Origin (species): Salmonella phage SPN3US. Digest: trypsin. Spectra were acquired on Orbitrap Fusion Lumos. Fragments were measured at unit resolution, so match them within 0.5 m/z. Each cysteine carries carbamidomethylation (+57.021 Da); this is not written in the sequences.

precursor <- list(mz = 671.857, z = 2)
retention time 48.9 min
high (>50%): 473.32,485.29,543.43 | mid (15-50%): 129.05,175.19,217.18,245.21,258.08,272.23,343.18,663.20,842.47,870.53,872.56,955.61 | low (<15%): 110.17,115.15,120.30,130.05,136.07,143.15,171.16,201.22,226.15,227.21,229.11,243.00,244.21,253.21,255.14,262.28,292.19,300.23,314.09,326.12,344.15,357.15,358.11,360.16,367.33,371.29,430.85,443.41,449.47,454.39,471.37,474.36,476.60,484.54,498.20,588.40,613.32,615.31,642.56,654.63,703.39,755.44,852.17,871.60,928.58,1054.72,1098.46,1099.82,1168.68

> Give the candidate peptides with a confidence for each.
AADILRDDLANR (99%)

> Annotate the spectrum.
115.15 (a2), 143.15 (b2), 175.19 (y1), 258.08 (b3), 272.23 (y2-NH3), 360.16 (y3), 371.29 (b4), 473.32 (y4), 474.36 (y4 isotope), 543.43 (y9²⁺), 588.40 (y5), 663.20 (parent-H2O²⁺), 703.39 (y6), 755.44 (b7), 842.47 (y7-NH3 or a8), 870.53 (b8), 871.60 (b8 isotope), 955.61 (y8-NH3 or a9), 1054.72 (b10), 1168.68 (b11)

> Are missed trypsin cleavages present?
The missed-cleavage count is 1, with no cut after R6.

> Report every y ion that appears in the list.
y1, y3, y4, y5, y6 and y9.

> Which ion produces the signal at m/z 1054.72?
The m/z 1054.72 peak is b10, meaning the first 10 residues (AADILRDDLA), charge 1+.